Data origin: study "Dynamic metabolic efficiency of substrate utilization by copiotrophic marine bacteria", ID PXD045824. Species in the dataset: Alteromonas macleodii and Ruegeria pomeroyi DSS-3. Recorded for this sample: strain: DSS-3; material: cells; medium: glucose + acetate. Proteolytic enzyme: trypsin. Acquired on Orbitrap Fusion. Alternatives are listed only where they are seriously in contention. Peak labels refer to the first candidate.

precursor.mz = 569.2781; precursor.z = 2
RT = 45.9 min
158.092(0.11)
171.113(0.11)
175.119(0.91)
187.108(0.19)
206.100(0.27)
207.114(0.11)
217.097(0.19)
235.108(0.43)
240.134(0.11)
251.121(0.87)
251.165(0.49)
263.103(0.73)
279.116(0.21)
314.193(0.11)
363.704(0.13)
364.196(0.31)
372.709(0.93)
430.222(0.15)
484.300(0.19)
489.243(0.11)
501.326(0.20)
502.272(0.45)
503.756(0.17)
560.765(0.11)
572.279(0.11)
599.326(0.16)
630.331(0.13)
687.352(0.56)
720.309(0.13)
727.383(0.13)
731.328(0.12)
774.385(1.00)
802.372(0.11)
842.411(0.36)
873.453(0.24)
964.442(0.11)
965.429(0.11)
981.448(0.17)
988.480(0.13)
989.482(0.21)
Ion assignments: 175.119 (y1), 501.326 (y4), 251.165 (y4^2+), 372.709 (y6^2+), 430.222 (y7^2+), 503.756 (y8^2+), 279.116 (b2), 158.092 (y1-17), 314.193 (y2-17), 484.300 (y4-17), 599.326 (y5-17), 727.383 (y6-17), 363.704 (y6-18^2+), 364.196 (y6-17^2+), 842.411 (y7-17), 989.482 (y8-17), 251.121 (a2), 560.765 (prec-17^2+), 171.113 (AV internal), 235.108 (FD-28 internal), 263.103 (FD internal)
Peptide call: MFDQDAVRR
Reliability: secure, 99%
Chemical formula: C47H76N16O15S | Calculated monoisotopic mass: 1136.5397 Da | Share of listed intensity explained: 62% | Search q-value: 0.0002 | Taxon: Ruegeria pomeroyi